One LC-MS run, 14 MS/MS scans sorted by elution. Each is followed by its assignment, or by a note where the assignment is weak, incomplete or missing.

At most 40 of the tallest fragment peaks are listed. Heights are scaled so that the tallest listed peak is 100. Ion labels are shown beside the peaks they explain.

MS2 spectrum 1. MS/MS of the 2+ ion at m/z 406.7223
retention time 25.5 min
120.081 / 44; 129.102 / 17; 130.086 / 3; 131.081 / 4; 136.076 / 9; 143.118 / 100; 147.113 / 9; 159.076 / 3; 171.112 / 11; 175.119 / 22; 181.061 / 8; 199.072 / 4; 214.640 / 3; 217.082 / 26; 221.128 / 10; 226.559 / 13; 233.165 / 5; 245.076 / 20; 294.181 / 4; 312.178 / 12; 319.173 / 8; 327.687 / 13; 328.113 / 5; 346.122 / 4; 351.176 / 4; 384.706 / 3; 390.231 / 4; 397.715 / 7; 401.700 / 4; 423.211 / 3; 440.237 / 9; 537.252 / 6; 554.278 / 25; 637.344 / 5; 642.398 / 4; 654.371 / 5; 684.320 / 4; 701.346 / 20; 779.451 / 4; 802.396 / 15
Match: no peptide assigned
Observed mass: 811.430 Da

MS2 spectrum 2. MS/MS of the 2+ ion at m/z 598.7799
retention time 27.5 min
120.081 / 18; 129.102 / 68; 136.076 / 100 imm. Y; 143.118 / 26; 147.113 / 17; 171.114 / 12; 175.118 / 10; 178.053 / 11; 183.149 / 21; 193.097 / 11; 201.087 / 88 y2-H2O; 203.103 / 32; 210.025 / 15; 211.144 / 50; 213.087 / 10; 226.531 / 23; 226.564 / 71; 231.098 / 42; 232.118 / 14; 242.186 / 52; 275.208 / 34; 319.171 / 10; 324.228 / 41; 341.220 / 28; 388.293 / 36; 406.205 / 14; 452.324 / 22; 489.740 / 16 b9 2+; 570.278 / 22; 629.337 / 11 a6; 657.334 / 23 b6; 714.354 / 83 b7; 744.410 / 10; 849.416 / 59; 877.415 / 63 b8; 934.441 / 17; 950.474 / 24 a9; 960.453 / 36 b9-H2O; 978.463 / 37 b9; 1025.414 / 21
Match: NRLDSAGYTEA
Confidence: 0.75
Other candidates: something unlisted, 0.25
Observed mass: 1195.545 Da

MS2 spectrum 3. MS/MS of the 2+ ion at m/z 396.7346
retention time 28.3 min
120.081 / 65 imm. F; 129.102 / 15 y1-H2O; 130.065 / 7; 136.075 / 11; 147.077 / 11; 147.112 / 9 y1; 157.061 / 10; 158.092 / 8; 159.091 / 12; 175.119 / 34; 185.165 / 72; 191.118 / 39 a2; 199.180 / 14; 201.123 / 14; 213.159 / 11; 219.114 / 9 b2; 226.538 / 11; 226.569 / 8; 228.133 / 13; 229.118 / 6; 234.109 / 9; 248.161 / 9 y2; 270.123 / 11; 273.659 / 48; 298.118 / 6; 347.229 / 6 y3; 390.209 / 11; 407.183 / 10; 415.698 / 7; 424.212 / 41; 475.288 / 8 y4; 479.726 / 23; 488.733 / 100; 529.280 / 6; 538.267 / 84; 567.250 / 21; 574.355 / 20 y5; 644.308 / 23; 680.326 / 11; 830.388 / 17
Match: AFVQVTK
Confidence: 0.85
Other candidates: something unlisted, 0.15
Calculated mass: 791.4541 Da
Intensity explained: 21%
Bonds covered: 5 of 6
Observed mass: 791.455 Da

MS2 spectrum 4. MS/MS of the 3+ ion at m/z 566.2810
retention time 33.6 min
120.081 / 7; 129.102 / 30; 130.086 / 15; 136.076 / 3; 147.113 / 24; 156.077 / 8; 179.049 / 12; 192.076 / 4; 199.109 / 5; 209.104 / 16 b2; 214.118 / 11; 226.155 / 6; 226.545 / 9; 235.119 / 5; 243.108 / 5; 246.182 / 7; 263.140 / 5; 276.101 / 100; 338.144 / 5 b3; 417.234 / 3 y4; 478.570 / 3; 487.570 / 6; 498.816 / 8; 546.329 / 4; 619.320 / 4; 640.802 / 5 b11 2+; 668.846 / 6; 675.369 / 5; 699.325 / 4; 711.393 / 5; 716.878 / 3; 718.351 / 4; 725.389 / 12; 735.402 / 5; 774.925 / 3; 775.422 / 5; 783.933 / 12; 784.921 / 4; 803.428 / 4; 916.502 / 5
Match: AHELEESIHPHPTLS
Confidence: 0.60
Other candidates: something unlisted, 0.40
Observed mass: 1695.821 Da

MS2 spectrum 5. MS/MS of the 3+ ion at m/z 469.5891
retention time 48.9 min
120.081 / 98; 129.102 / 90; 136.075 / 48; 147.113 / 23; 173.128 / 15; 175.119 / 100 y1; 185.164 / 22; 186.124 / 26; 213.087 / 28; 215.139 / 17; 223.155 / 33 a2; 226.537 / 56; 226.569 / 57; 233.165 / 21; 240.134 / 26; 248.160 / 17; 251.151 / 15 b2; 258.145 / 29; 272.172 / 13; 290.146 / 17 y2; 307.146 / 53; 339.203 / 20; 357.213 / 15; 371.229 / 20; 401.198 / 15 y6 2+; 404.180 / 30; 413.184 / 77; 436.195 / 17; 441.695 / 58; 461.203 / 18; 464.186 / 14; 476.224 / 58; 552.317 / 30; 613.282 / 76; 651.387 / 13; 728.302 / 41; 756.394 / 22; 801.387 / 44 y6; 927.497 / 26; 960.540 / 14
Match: HIGIGKPWDLDR
Confidence: 0.70
Other candidates: something unlisted, 0.30
Observed mass: 1405.745 Da

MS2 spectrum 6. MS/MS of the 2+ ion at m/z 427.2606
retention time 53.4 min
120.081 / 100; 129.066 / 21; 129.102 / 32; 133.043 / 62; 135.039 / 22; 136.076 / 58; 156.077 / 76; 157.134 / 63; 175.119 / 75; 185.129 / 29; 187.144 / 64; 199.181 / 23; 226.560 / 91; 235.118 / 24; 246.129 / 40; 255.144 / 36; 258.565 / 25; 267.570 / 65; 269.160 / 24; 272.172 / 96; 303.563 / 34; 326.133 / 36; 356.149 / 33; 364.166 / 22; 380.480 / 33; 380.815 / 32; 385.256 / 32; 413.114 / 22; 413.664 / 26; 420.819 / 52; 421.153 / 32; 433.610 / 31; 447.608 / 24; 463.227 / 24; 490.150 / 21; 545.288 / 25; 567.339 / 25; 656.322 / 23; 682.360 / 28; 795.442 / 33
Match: unidentified
Observed mass: 852.507 Da

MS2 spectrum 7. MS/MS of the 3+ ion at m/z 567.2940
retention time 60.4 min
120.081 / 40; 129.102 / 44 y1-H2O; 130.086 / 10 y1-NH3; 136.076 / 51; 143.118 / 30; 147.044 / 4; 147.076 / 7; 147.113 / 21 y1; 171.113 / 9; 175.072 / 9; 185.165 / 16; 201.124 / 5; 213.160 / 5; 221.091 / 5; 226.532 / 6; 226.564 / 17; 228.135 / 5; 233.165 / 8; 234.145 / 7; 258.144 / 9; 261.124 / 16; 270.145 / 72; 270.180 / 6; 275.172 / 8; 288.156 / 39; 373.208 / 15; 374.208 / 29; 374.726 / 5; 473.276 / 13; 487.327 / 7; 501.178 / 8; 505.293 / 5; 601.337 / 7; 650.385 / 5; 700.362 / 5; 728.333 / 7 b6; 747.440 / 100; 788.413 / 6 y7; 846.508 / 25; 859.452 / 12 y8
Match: KVPC(+57.02)NEIADELGNLK
Confidence: 0.85
Other candidates: something unlisted, 0.15
Calculated mass: 1698.8611 Da
Intensity explained: 14%
Bonds covered: 4 of 14
Observed mass: 1698.860 Da

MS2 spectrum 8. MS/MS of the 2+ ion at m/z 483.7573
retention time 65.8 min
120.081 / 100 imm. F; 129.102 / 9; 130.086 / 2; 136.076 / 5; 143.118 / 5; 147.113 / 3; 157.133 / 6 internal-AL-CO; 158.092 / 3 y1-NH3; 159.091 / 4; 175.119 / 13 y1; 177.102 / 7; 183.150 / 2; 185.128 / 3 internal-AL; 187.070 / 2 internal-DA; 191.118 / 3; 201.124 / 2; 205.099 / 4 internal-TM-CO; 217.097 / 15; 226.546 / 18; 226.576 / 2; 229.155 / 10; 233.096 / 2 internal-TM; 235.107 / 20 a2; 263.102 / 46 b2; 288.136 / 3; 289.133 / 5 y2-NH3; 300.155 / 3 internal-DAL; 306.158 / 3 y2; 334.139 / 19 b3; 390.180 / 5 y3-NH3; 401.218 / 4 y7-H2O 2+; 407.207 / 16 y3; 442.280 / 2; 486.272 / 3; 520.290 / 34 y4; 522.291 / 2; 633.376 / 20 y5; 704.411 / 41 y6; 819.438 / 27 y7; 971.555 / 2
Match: FDALITMR
Confidence: 0.99
Calculated mass: 965.5004 Da
Intensity explained: 79%
Bonds covered: 7 of 7
Observed mass: 965.500 Da

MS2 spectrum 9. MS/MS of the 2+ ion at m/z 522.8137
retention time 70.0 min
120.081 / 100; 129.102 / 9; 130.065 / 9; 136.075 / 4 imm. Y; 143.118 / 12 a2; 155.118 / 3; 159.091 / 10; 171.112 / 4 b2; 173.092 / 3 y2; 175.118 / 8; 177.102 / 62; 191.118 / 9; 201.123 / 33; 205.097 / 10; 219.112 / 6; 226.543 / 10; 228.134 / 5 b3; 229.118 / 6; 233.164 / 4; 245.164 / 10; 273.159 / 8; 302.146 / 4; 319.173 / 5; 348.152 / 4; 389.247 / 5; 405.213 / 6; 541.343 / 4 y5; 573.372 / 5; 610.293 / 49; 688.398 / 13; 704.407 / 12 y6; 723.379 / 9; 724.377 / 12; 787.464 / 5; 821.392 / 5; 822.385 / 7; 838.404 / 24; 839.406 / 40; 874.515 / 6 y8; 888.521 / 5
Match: GIGIYLVRPG
Confidence: 0.75
Other candidates: something unlisted, 0.25
Observed mass: 1043.613 Da

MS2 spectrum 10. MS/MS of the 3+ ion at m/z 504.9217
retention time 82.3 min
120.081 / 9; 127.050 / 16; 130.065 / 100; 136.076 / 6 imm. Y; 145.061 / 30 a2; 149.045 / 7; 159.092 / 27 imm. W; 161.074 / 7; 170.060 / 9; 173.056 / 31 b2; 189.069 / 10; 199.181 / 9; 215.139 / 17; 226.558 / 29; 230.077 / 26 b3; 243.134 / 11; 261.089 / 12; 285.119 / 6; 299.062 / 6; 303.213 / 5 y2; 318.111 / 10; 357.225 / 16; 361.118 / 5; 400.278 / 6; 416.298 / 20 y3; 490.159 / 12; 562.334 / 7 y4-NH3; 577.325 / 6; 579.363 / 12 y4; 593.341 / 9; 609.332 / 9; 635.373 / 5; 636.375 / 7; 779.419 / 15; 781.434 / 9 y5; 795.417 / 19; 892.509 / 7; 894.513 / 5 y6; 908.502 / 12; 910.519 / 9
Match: DGGM(+15.99)EIIW(+15.99)YLRK
Confidence: 0.90
Calculated mass: 1511.7443 Da
Intensity explained: 31%
Bonds covered: 7 of 11
Observed mass: 1511.743 Da

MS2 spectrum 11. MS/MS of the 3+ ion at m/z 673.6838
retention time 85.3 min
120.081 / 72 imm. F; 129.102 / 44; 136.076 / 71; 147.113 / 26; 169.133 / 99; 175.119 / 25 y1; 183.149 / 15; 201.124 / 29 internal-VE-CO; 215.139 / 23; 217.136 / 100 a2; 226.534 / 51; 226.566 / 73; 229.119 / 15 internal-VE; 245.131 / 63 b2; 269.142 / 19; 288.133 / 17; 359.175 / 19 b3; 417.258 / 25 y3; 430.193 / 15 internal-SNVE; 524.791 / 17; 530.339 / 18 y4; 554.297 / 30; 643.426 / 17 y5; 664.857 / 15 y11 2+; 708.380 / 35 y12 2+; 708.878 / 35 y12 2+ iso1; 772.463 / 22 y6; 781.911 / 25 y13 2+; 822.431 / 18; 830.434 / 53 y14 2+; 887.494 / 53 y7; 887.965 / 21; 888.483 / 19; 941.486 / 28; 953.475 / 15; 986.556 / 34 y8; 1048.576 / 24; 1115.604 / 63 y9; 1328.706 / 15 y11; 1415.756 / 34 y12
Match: LMNPFSNVEVDEIIKNR at M+1
Confidence: 0.98
Calculated mass: 2017.0303 Da
Intensity explained: 56%
Bonds covered: 13 of 16
Observed mass: 2018.030 Da (M+1 peak)

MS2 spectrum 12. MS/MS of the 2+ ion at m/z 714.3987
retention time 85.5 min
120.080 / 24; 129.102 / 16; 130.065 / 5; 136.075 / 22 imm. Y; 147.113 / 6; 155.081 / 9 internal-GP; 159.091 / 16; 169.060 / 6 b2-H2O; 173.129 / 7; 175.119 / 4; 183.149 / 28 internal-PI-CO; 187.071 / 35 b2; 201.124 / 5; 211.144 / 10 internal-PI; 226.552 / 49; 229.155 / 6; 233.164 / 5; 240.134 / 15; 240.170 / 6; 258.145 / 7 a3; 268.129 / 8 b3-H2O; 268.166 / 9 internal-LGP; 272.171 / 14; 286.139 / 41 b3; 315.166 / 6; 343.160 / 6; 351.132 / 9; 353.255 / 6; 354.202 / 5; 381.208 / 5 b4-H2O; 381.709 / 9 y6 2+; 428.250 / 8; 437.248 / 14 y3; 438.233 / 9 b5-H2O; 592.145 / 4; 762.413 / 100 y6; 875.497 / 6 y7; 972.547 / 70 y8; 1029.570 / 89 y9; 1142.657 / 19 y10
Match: EGVLGPIPIDRVY
Confidence: 0.99
Calculated mass: 1426.7820 Da
Intensity explained: 69%
Bonds covered: 7 of 12
Observed mass: 1426.783 Da

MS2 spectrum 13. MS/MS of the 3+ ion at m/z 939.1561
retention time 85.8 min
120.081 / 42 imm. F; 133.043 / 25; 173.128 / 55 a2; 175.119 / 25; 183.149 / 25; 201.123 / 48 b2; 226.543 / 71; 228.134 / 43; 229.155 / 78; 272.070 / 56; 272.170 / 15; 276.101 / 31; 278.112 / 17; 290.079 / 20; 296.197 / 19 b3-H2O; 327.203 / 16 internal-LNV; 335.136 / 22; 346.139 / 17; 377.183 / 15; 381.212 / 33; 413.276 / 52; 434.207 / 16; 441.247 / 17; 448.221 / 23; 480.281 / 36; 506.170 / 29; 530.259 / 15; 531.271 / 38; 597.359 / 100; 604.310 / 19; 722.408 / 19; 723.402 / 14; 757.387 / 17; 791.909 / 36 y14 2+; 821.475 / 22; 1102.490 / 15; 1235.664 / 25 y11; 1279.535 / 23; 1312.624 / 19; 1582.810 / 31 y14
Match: TVLSADVTALFDPSYPDVHDKLNVAK
Confidence: 0.60
Other candidates: something unlisted, 0.40
Observed mass: 2814.446 Da

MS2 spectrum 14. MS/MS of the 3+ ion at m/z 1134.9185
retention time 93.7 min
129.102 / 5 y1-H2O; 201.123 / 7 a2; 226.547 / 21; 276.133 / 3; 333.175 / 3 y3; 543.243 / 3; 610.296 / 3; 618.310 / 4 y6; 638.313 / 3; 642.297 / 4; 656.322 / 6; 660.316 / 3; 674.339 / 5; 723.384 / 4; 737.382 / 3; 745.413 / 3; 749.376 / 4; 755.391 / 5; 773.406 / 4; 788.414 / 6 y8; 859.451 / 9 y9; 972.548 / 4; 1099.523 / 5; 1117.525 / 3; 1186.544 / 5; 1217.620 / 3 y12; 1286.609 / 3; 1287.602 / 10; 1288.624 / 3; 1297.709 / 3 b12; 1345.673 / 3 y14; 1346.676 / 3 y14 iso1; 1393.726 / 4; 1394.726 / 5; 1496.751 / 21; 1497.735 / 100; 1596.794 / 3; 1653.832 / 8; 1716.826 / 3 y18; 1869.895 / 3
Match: VEKINTTGNQLVFQIGANEGANMIAGIDAVDAK at M+1
Confidence: 0.90
Calculated mass: 3400.7297 Da
Intensity explained: 16%
Bonds covered: 8 of 32
Observed mass: 3401.734 Da (M+1 peak)

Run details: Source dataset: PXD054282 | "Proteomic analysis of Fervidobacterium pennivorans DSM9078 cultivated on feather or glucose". Sample species: Fervidobacterium pennivorans DSM 9078. Experimental condition: strain: DSM 9078; genome: CP003260. The proteins had been digested by trypsin. The mass spectrometer used for acquisition was Orbitrap Exploris 480.